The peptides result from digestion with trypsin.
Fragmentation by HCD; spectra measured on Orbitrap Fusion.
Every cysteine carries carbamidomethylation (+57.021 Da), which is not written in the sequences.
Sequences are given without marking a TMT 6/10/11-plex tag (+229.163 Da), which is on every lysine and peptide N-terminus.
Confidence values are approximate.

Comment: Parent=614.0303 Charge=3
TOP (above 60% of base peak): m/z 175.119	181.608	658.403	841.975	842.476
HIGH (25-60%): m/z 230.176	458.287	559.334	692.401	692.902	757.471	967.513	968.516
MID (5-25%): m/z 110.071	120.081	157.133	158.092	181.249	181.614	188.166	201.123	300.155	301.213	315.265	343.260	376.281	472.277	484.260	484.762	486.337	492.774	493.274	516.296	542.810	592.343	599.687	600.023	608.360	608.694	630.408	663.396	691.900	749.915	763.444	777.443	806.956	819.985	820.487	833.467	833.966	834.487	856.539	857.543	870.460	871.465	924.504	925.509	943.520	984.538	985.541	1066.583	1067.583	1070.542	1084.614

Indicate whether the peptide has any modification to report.
The answer is no.

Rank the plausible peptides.
LDTVVVPTNRPMIR [secure, 99%]

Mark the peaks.
175.12	y1
516.30	y4
984.54	y8
492.77	y8^2
691.90	y12^2
343.26	b1
458.29	b2
559.33	b3
658.40	b4
757.47	b5
856.54	b6
833.47	b13^2
158.09	y1-17
870.46	y7-17
967.51	y8-17
484.26	y8-17^2
1066.58	y9-17
315.27	a1
630.41	a4
608.36	prec-17^3
608.69	prec-17^3 13C
833.97	b13^2 13C

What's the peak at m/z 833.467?
m/z 833.467 is labelled b13^2, which refers to the first 13 residues (LDTVVVPTNRPMI), charge 2+.